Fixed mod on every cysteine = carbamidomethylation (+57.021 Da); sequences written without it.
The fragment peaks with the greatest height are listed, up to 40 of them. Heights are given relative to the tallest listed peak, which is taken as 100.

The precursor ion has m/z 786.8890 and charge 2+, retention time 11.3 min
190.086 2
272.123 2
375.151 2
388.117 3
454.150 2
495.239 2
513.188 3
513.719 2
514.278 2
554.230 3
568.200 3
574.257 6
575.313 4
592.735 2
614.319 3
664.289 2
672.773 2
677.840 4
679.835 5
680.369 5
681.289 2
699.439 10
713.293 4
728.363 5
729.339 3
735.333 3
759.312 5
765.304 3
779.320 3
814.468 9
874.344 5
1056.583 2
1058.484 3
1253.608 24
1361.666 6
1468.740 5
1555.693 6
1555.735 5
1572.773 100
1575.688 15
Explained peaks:
* 699.44 = y6
* 814.47 = y7 +D
* 1056.58 = y9 +EL
* 759.31 = b7
* 874.34 = b8 +D
* 1572.77 = precursor
Ranking:
1. DTEGNELDPEVVKK: about even
Measured neutral mass: 1571.763 Da

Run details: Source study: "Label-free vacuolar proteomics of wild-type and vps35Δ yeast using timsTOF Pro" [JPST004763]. The sample originates from Saccharomyces cerevisiae. Sample conditions: strain: BY4741; material: isolated vacuoles; genotype: vps35 deletion; time: stationary phase. Cleavage enzyme: trypsin. The spectra were recorded on timsTOF Pro.